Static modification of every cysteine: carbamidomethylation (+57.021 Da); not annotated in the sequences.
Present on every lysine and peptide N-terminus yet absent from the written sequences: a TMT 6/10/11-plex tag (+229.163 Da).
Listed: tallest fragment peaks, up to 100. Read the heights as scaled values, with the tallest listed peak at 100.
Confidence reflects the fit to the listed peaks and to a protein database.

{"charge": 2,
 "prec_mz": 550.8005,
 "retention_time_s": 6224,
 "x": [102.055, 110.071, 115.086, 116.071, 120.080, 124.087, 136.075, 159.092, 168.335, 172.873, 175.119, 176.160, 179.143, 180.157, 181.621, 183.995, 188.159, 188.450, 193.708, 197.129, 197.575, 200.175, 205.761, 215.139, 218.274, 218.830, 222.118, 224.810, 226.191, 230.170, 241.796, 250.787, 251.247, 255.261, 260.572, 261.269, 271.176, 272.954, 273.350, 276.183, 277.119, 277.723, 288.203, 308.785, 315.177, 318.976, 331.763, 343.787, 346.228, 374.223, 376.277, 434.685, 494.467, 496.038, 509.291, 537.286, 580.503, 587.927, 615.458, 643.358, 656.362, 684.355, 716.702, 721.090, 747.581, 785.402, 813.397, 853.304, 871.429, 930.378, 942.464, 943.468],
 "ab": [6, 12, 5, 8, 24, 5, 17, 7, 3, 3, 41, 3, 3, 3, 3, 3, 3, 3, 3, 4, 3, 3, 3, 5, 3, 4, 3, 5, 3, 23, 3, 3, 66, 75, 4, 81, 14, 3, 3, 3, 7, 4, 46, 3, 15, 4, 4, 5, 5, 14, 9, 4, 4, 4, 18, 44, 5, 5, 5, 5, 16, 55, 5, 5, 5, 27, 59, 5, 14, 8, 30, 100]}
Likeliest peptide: GSYFEIR
Confidence: fair, 80%
Measured neutral mass: 1099.586 Da
Assigned peaks: 813.397 -> b5, 684.355 -> b4, 288.203 -> y2, 537.286 -> b3, 175.119 -> y1, 785.402 -> a5, 120.080 -> imm F, 230.170 -> cleaved tag, 509.291 -> a3, 136.075 -> imm Y, 656.362 -> a4, 271.176 -> y2-NH3, 374.223 -> b2, 102.055 -> imm E, 346.228 -> a2

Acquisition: The analysed material came from Mytilus galloprovincialis. Cleavage enzyme: trypsin. What were the spectra measured on? LTQ Orbitrap Elite.